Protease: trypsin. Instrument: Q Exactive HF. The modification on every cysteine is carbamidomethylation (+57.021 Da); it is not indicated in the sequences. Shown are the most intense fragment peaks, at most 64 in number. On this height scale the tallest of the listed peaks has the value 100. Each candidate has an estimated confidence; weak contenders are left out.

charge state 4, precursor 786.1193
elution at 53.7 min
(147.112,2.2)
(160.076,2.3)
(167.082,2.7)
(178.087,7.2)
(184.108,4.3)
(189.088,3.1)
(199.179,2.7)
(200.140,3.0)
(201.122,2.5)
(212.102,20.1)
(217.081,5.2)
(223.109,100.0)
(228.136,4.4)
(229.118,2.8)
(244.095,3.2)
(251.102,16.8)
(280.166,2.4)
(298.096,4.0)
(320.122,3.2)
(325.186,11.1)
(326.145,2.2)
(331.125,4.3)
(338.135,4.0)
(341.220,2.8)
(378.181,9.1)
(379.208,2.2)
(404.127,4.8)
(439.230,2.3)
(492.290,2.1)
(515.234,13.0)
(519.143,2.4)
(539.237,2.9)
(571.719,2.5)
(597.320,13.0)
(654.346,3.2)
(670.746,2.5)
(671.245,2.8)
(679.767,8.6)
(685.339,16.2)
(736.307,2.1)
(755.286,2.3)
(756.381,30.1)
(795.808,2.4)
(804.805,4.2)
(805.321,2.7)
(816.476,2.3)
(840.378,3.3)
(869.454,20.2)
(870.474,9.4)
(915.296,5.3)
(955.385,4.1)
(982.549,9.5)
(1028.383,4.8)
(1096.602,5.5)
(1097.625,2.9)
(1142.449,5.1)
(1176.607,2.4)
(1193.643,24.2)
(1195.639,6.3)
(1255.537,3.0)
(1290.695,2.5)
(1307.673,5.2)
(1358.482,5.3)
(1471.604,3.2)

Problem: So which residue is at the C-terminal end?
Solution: The residue is lysine (K).

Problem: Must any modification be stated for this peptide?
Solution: No modifications to list.

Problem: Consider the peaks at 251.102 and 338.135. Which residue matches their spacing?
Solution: The residue matching the gap of 87.033 is serine (S), residue mass 87.032.

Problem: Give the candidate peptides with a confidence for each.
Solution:
#1 SYSENLCHVDCQDLLNPNLLAGIHCAK (99%)

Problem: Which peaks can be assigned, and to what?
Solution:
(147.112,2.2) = y1
(160.076,2.3) = unknown
(167.082,2.7) = unknown
(178.087,7.2) = unknown
(184.108,4.3) = int(NP-CO)
(189.088,3.1) = int(SE-CO)
(199.179,2.7) = unknown
(200.140,3.0) = y2-H2O
(201.122,2.5) = y2-NH3
(212.102,20.1) = int(NP)
(217.081,5.2) = int(SE)
(223.109,100.0) = a2
(228.136,4.4) = int(NL)
(229.118,2.8) = y6^3
(244.095,3.2) = unknown
(251.102,16.8) = b2
(280.166,2.4) = unknown
(298.096,4.0) = int(CH)
(320.122,3.2) = b3-H2O
(325.186,11.1) = int(LNP)
(326.145,2.2) = int(NPN)
(331.125,4.3) = int(SEN)
(338.135,4.0) = b3
(341.220,2.8) = int(LLN)
(378.181,9.1) = y3
(379.208,2.2) = int(AGIH)
(404.127,4.8) = unknown
(439.230,2.3) = int(LNPN)
(492.290,2.1) = unknown
(515.234,13.0) = y4
(519.143,2.4) = unknown
(539.237,2.9) = unknown
(571.719,2.5) = unknown
(597.320,13.0) = y11^2
(654.346,3.2) = y12^2
(670.746,2.5) = unknown
(671.245,2.8) = unknown
(679.767,8.6) = unknown
(685.339,16.2) = y6
(736.307,2.1) = unknown
(755.286,2.3) = unknown
(756.381,30.1) = y7
(795.808,2.4) = b13-H2O^2
(804.805,4.2) = b13^2
(805.321,2.7) = unknown
(816.476,2.3) = unknown
(840.378,3.3) = unknown
(869.454,20.2) = y8
(870.474,9.4) = unknown
(915.296,5.3) = unknown
(955.385,4.1) = unknown
(982.549,9.5) = y9
(1028.383,4.8) = unknown
(1096.602,5.5) = y10
(1097.625,2.9) = unknown
(1142.449,5.1) = unknown
(1176.607,2.4) = y11-NH3
(1193.643,24.2) = y11
(1195.639,6.3) = unknown
(1255.537,3.0) = unknown
(1290.695,2.5) = unknown
(1307.673,5.2) = y12
(1358.482,5.3) = unknown
(1471.604,3.2) = unknown

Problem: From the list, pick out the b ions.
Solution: b2, b3 and b13.

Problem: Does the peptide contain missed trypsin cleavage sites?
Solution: The peptide contains none.

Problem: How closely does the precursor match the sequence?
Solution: The m/z calculates to 786.1192, so the error is +0.1 ppm.

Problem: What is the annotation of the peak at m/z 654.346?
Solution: The ion y12^2 accounts for m/z 654.346: the last 12 residues (NPNLLAGIHCAK), charge 2+.